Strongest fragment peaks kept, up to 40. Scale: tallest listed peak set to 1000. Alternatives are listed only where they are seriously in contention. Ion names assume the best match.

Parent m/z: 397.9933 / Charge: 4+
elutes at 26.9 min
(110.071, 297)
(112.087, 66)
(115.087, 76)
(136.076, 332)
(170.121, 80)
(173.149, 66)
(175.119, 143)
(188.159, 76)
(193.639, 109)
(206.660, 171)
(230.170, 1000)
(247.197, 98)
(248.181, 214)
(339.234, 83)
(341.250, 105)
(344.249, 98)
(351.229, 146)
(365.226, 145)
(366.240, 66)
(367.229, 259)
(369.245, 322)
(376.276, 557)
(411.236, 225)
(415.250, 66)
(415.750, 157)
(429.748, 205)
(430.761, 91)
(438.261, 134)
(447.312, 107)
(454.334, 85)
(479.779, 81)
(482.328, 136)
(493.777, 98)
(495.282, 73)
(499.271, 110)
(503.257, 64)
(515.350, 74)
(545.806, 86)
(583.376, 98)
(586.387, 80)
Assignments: 112.087 (imm. R-NH3); 193.639 (b1²⁺); 230.170 (tag ion); 365.226 (b4²⁺); 366.240 (y4²⁺); 376.276 (y1); 429.748 (b5²⁺); 430.761 (y5²⁺); 482.328 (b2-NH3); 493.777 (b6²⁺); 495.282 (y6²⁺); 515.350 (y2-NH3); 545.806 (y7²⁺); 583.376 (b3-NH3); 586.387 (y3-NH3)
What it could be:
- (tmt)-RITEEQARK(tmt)	50%
- (tmt)-RLTEEQARK(tmt)	50%

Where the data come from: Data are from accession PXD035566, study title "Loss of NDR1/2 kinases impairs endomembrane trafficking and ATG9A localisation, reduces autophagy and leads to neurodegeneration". The sample comes from Mus musculus. The sample: strain: C57BL/6J background; material: hippocampus; time: postnatal day 20; extract: total proteome (phospho-enrichment flow-through), high-pH reversed-phase fraction; tmt mix: 5 control and 5 Ndr1/2 double knockout hippocampi; fraction: high-pH fraction 4. Digestion protease: trypsin. Spectra were recorded on Orbitrap Eclipse using HCD fragmentation.